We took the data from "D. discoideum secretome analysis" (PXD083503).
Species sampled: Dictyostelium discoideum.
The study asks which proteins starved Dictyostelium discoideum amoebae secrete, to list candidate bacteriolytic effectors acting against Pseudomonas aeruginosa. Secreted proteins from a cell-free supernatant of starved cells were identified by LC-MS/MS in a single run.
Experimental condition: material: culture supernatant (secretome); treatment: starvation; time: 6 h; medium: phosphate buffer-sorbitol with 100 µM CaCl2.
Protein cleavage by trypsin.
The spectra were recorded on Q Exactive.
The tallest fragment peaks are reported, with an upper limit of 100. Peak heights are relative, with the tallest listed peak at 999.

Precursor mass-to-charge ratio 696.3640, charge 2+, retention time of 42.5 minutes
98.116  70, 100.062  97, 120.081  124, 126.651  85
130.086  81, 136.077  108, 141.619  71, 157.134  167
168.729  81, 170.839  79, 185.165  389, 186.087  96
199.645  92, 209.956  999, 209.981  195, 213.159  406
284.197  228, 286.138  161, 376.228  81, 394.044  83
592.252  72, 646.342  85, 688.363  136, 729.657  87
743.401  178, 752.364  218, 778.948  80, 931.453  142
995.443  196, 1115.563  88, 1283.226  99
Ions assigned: 120.08 Imm-F, 130.09 y1-NH3+, 185.17 a2+, 213.16 b2+, 284.20 b3+, 688.36 y6-CH4SO+, 752.36 y6+, 931.45 y8-CH4SO+, 995.44 y8+
Top hit: VLAINEPFM[Oxidation]DVK
Reliability: highly likely
Mods: oxidation on M9; Matched intensity: 38%; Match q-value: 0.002; Order not fixed by the main ion series: V1-L2, N5-E6, P7-K12